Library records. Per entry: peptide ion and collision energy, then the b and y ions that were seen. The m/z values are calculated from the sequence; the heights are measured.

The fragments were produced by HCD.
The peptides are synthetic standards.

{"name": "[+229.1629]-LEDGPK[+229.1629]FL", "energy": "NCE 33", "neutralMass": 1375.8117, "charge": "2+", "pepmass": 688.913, "peaks": [[343.254,21,"b(1)"],[472.297,16,"b(2)"],[549.832,20,"b(6)^2"],[587.324,100,"b(3)"],[623.366,21,"b(7)^2"],[644.345,7,"b(4)"],[733.481,7,"y(4)"],[790.502,86,"y(5)"],[905.529,11,"y(6)"],[1034.572,12,"y(7)"]]}

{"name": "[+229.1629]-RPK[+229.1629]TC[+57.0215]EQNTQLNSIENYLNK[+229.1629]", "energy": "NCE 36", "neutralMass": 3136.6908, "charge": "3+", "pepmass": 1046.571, "peaks": [[376.276,76,"y(1)"],[386.271,24,"b(1)"],[471.318,4,"b(4)^2"],[490.319,67,"y(2)"],[603.403,52,"y(3)"],[615.855,15,"b(6)^2"],[679.884,8,"b(7)^2"],[736.906,28,"b(8)^2"],[766.466,37,"y(4)"],[787.430,36,"b(9)^2"],[851.459,100,"b(10)^2"],[880.509,54,"y(5)"],[908.001,45,"b(11)^2"],[965.022,86,"b(12)^2"],[1008.538,54,"b(13)^2"],[1009.552,76,"y(6)"],[1065.081,16,"b(14)^2"],[1122.636,27,"y(7)"],[1129.602,32,"b(15)^2"],[1186.623,30,"b(16)^2"],[1209.668,34,"y(8)"],[1230.703,9,"b(6)"],[1268.155,10,"b(17)^2"],[1323.711,39,"y(9)"],[1324.697,17,"b(18)^2"],[1358.761,9,"b(7)"],[1376.721,6,"y(19)^2"],[1436.795,14,"y(10)"],[1472.804,9,"b(8)"]]}

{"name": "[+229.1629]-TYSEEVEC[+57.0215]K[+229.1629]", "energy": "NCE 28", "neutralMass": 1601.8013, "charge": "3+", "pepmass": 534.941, "peaks": [[268.657,14,"y(2)^2"],[333.178,13,"y(3)^2"],[376.276,46,"y(1)"],[382.712,13,"y(4)^2"],[447.234,11,"y(5)^2"],[494.281,38,"b(2)"],[511.755,4,"y(6)^2"],[536.306,100,"y(2)"],[555.271,2,"y(7)^2"],[581.313,10,"b(3)"],[665.349,93,"y(3)"],[710.356,18,"b(4)"],[764.417,24,"y(4)"],[839.398,30,"b(5)"],[893.460,10,"y(5)"],[938.467,10,"b(6)"],[1067.509,3,"b(7)"]]}

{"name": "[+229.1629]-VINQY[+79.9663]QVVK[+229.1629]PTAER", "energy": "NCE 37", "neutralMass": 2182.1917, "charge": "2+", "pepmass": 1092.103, "peaks": [[175.119,32,"y(1)"],[304.162,4,"y(2)"],[329.239,100,"b(1)"],[375.199,7,"y(3)"],[442.323,53,"b(2)"],[476.246,4,"y(4)"],[556.366,28,"b(3)"],[573.299,72,"y(5)"],[684.424,17,"b(4)"],[805.957,14,"b(9)^2"],[871.445,6,"y(12)^2"],[927.454,8,"b(5)"],[927.987,10,"y(13)^2"],[930.557,32,"y(6)"],[1005.047,5,"b(13)^2"],[1029.625,18,"y(7)"],[1055.512,12,"b(6)"],[1128.694,10,"y(8)"],[1154.581,11,"b(7)"],[1253.649,10,"b(8)"],[1256.752,11,"y(9)"],[1499.782,6,"y(10)"],[1610.907,10,"b(9)"],[1741.884,11,"y(12)"],[1854.968,6,"y(13)"]]}

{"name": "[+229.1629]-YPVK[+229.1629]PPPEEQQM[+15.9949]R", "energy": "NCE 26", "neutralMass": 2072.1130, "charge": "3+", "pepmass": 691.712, "peaks": [[175.119,6,"y(1)"],[322.154,1,"y(2)"],[393.234,34,"b(1)"],[473.810,100,"b(4)^2"],[515.735,3,"y(8)^2"],[522.336,10,"b(5)^2"],[564.261,16,"y(9)^2"],[578.271,7,"y(4)"],[589.355,3,"b(3)"],[683.910,12,"b(8)^2"],[707.314,4,"y(5)"],[742.890,4,"y(10)^2"],[748.432,16,"b(9)^2"],[812.461,7,"b(10)^2"],[840.951,49,"y(12)^2"],[876.490,7,"b(11)^2"],[933.409,4,"y(7)"],[946.613,11,"b(4)"],[950.008,6,"b(12)^2"],[1030.462,7,"y(8)"],[1127.515,27,"y(9)"]]}